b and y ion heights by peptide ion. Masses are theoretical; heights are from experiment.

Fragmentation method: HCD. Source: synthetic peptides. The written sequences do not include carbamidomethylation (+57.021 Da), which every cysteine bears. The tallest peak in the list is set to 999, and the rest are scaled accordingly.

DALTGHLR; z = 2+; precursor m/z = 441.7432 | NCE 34
175.119 330 y_1
187.071 305 b_2
241.645 64 y_4(2+)
288.203 151 y_2
292.169 117 y_5(2+)
300.155 53 b_3
348.711 57 y_6(2+)
384.230 14 y_7(2+)
401.203 17 b_4
425.262 80 y_3
482.283 476 y_4
583.331 999 y_5
696.415 286 y_6

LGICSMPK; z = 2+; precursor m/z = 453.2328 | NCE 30
147.113 80 y_1
171.113 160 b_2
244.166 539 y_2
284.197 20 b_3
311.638 30 y_5(2+)
368.180 120 y_6(2+)
375.206 80 y_3
444.228 30 b_4
462.238 150 y_4
622.269 659 y_5
735.353 300 y_6
792.374 999 y_7

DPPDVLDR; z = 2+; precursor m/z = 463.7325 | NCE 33
175.119 429 y_1
213.087 197 b_2
290.146 32 y_2
310.140 23 b_3
357.693 127 y_6(2+)
403.230 55 y_3
406.219 125 y_7(2+)
502.298 323 y_4
617.325 220 y_5
637.319 5 b_6
714.378 999 y_6

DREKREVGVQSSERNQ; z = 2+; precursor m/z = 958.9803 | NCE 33
401.178 57 b_3
417.220 114 y_3
685.374 57 b_5
758.895 86 y_13(2+)
814.417 57 b_6
823.416 86 y_14(2+)
828.924 86 b_14(2+)
885.946 200 b_15(2+)
901.467 999 y_15(2+)
1004.476 29 y_9
1103.544 57 y_10
1232.587 29 y_11

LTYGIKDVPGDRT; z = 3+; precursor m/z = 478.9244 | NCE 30
120.066 150 y_1
215.139 250 b_2
273.138 569 y_5(2+)
276.167 110 y_2
391.194 20 y_3
396.219 30 b_7(2+)
435.224 60 b_4
444.233 190 y_8(2+)
448.215 310 y_4
500.775 50 y_9(2+)
529.285 250 y_10(2+)
545.268 999 y_5
548.308 20 b_5
610.817 719 y_11(2+)
644.336 180 y_6
658.354 40 b_12(2+)
661.341 430 y_12(2+)
759.363 220 y_7
791.430 190 b_7
887.458 110 y_8
890.498 50 b_8
1057.564 20 y_10

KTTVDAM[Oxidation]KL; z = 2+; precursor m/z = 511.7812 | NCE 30
132.102 100 y_1
230.150 300 b_2
260.197 533 y_2
331.198 67 b_3
407.232 200 y_3
430.266 166 b_4
446.234 166 b_8(2+)
478.269 366 y_4
545.293 333 b_5
593.296 400 y_5
616.330 233 b_6
692.365 233 y_6
763.365 533 b_7
793.412 899 y_7
891.460 100 b_8
894.460 999 y_8

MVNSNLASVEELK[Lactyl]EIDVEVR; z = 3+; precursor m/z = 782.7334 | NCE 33
175.119 408 y_1
231.116 90 b_2
274.187 305 y_2
403.230 315 y_3
432.191 45 b_4
502.298 502 y_4
530.288 57 y_8(2+)
586.830 49 y_9(2+)
617.325 539 y_5
659.318 143 b_6
730.355 82 b_7
730.409 503 y_6
859.452 999 y_7
922.951 46 b_16(2+)
1045.498 64 b_10
1058.542 235 y_18(2+)
1059.568 732 y_8
1172.652 236 y_9
1301.695 86 y_10
1430.737 102 y_11
1616.838 69 y_13

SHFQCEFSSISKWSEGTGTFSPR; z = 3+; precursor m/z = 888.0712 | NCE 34
175.119 200 y_1
225.098 999 b_2
272.172 130 y_2
359.204 70 y_3
372.167 280 b_3
500.225 110 b_4
506.272 60 y_4
664.341 80 y_6
720.349 70 y_13(2+)
765.389 90 y_7
789.298 140 b_6
822.410 460 y_8
936.367 100 b_7
951.453 230 y_9
1038.485 759 y_10
1110.431 60 b_9
1219.558 120 y_21(2+)
1224.564 599 y_11
1352.659 130 y_12
1439.691 240 y_13

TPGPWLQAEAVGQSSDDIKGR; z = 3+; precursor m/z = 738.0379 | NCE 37
175.119 170 y_1
199.108 110 b_2
232.140 250 y_2
237.163 40 y_4(2+)
256.129 20 b_3
294.677 40 y_5(2+)
352.190 30 y_6(2+)
353.182 20 b_4
360.235 240 y_3
395.706 70 y_7(2+)
439.222 170 y_8(2+)
473.319 519 y_4
503.252 20 y_9(2+)
531.762 120 y_10(2+)
539.261 70 b_5
581.297 50 y_11(2+)
588.346 430 y_5
616.815 20 y_12(2+)
652.345 160 b_6
703.373 200 y_6
780.404 250 b_7
790.405 460 y_7
837.426 20 y_16(2+)
851.441 280 b_8
877.437 909 y_8
980.484 300 b_9
1005.496 160 y_9
1007.503 40 y_19(2+)
1051.521 290 b_10
1062.517 999 y_10
1150.589 30 b_11
1161.586 180 y_11
1207.611 20 b_12
1232.623 110 y_12
1361.666 50 y_13
1432.703 40 y_14
1560.761 10 y_15

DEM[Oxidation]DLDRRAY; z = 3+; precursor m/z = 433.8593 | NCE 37
182.081 290 y_1
245.077 120 b_2
253.118 80 y_2
283.164 969 y_4(2+)
340.677 240 y_5(2+)
397.219 999 y_6(2+)
409.219 120 y_3
454.733 799 y_7(2+)
528.251 140 y_8(2+)
565.320 50 y_4

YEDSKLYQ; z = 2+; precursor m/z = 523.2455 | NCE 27
147.076 247 y_1
293.113 687 b_2
310.140 54 y_2
408.140 107 b_3
450.211 43 b_7(2+)
495.172 21 b_4
551.319 54 y_4
623.267 64 b_5
638.351 140 y_5
736.351 505 b_6
753.378 999 y_6
882.420 365 y_7
899.415 269 b_7

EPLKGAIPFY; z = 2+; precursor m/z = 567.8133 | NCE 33
182.081 872 y_1
227.103 109 b_2
329.150 527 y_2
340.187 54 b_3
403.742 54 b_8(2+)
426.202 999 y_3
468.282 18 b_4
539.286 36 y_4
596.340 145 b_6
709.424 345 b_7
795.440 54 y_7
953.545 109 b_9

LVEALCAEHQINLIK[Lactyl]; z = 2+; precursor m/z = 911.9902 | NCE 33
110.071 110 imm H
213.160 999 b_2
342.202 689 b_3
413.239 519 b_4
526.324 109 b_5
1066.589 315 y_8
1137.626 492 y_9

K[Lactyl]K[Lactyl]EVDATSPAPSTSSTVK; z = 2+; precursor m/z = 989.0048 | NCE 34
147.113 59 y_1
246.181 42 y_2
347.229 76 y_3
401.239 940 b_2
434.261 110 y_4
521.293 168 y_5
530.282 986 b_3
531.277 165 y_11(2+)
622.341 135 y_6
629.350 165 b_4
709.373 37 y_7
744.377 102 b_5
806.425 999 y_8
815.415 49 b_6
877.463 155 y_9
974.515 981 y_10
1061.547 514 y_11
1162.595 408 y_12
1233.632 321 y_13
1348.659 445 y_14
1447.728 264 y_15
1576.770 257 y_16